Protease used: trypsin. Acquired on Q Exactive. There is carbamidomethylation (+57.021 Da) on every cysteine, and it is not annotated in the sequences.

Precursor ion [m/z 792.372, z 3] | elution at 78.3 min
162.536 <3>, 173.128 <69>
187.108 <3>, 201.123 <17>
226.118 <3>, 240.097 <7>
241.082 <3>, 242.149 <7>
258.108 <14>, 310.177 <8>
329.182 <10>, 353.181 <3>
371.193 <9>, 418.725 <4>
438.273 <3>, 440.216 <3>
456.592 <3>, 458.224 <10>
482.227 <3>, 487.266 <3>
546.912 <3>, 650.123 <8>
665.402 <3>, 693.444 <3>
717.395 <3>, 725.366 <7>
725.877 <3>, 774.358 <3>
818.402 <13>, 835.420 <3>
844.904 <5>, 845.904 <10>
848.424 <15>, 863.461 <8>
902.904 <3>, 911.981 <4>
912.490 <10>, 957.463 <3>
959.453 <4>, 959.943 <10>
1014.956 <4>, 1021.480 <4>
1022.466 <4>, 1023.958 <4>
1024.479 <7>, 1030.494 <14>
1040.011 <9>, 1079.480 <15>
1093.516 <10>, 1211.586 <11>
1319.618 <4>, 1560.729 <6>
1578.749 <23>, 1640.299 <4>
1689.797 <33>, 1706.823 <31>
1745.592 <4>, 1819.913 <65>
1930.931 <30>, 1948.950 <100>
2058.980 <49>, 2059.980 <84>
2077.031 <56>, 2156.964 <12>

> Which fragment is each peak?
a2	173.128
b2	201.123
int QE-H2O	240.097
int LQ	242.149
int QE	258.108
y2	310.177
b3	329.182
int LQE-H2O	353.181
int LQE	371.193
y3	438.273
b4-H2O	440.216
b4	458.224
y5	665.402
y12-H3PO4^2	725.366
y12^2	774.358
y7-H3PO4	863.461
y14^2	902.904
y15^2	959.453
y16-H2O^2	1014.956
y16^2	1023.958
b17-H2O^2	1024.479
y17-NH3^2	1079.480
y9-H3PO4	1093.516
y13-H3PO4	1578.749
y14-H3PO4	1706.823
y15-H3PO4	1819.913
y16-H3PO4	1948.950
y17-H3PO4	2077.031
y17-H2O	2156.964

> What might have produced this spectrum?
- SLQEIQELDKDDES(+79.97)LNKYK | 0.99